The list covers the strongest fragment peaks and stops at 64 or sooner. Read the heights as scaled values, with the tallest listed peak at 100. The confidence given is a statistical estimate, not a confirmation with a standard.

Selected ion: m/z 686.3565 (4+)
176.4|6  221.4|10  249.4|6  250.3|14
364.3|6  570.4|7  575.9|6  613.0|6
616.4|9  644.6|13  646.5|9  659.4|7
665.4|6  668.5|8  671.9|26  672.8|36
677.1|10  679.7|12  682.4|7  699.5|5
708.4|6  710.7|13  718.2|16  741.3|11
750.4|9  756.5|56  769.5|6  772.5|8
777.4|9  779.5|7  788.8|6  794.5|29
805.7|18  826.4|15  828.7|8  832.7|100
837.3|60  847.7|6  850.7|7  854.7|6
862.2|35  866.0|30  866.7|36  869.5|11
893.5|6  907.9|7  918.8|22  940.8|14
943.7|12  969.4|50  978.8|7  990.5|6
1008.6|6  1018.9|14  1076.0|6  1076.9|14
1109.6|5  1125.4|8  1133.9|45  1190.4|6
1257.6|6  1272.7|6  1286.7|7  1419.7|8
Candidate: FTDIDDVTLIEKEREIAAINSH[+57.0215]R
ID confidence: uncertain, 50%
Alternatives: FTDIDDVTLIEKERE[+57.0215]IAAINSHR [outside chance, 5%]; FTDIDDVTLIEKE[+57.0215]REIAAINSHR [outside chance, 5%]; anything else [uncertain, 40%]
The fragments leave the site open.
Observed mass: 2741.397 Da
Fragment assignments for the leading candidate:
176.4|6[?]  221.4|10[?]  249.4|6[?]  250.3|14[?]
364.3|6[b3]  570.4|7[y4]  575.9|6[?]  613.0|6[?]
616.4|9[?]  644.6|13[?]  646.5|9[y16^3]  659.4|7[?]
665.4|6[y5-H2O]  668.5|8[?]  671.9|26[?]  672.8|36[?]
677.1|10[y11^2]  679.7|12[y17^3]  682.4|7[?]  699.5|5[?]
708.4|6[?]  710.7|13[?]  718.2|16[?]  741.3|11[y12^2]
750.4|9[?]  756.5|56[y19^3]  769.5|6[?]  772.5|8[?]
777.4|9[?]  779.5|7[?]  788.8|6[?]  794.5|29[?]
805.7|18[y13^2]  826.4|15[y21-H2O^3 or y21-NH3^3]  828.7|8[?]  832.7|100[?]
837.3|60[?]  847.7|6[?]  850.7|7[?]  854.7|6[?]
862.2|35[y14^2]  866.0|30[y22^3]  866.7|36[?]  869.5|11[?]
893.5|6[?]  907.9|7[?]  918.8|22[y15^2]  940.8|14[?]
943.7|12[?]  969.4|50[y16^2]  978.8|7[?]  990.5|6[?]
1008.6|6[?]  1018.9|14[y17^2]  1076.0|6[y18^2]  1076.9|14[?]
1109.6|5[?]  1125.4|8[?]  1133.9|45[y19^2]  1190.4|6[y20^2]
1257.6|6[?]  1272.7|6[?]  1286.7|7[?]  1419.7|8[?]

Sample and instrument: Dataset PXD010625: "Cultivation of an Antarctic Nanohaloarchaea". The sample: run type: fraction series; organism: Candidatus Nanohaloarchaeum antarcticus with Halorubrum lacusprofundi (enrichment co-culture); material: cells (whole cell protein extract); extract: SDS-PAGE gel slice, in-gel trypsin digest; fraction: gel slice 52-95 kDa. The peptides result from digestion with trypsin. MS instrument: Orbitrap Fusion Lumos. Fragment masses are of low resolution, good to about 0.5 m/z.